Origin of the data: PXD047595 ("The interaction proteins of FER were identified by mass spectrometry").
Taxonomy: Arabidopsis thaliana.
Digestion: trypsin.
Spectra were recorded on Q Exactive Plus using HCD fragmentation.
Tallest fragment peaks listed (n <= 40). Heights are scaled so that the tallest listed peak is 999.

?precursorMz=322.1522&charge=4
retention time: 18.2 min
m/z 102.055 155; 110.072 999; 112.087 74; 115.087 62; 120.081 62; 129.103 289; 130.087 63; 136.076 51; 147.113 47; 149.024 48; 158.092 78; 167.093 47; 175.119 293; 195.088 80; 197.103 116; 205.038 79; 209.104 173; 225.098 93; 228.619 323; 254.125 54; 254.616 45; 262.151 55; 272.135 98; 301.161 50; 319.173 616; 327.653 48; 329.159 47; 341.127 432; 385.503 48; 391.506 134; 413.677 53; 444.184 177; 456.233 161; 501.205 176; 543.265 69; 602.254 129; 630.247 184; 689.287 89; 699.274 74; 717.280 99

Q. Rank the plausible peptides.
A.
#1 LGRDDGESHGSR, probability 99%

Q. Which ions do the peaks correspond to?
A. imm E at 102.06; imm H at 110.07; imm R-NH3 at 112.09; y1-NH3 at 158.09; internal HG-CO at 167.09; y1 at 175.12; internal HG at 195.09; internal SH-CO at 197.10; internal SH at 225.10; y4 2+ at 228.62; y2 at 262.15; y5 2+ at 272.14; y3-H2O at 301.16; y3 at 319.17; y6-H2O 2+ at 327.65; internal GRD at 329.16; y11 3+ at 391.51; y8-H2O 2+ at 413.68; internal GRDD at 444.18; y4 at 456.23; y5 at 543.27

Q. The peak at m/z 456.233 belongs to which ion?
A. The signal at m/z 456.233 is annotated y4: the last 4 residues (HGSR), charge 1+.

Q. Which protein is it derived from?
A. Glycine-rich RNA-binding protein RZ1C (RZ1C, Q8RWN5), residues 87 to 98; the same sequence is also encoded elsewhere (other genes: 2).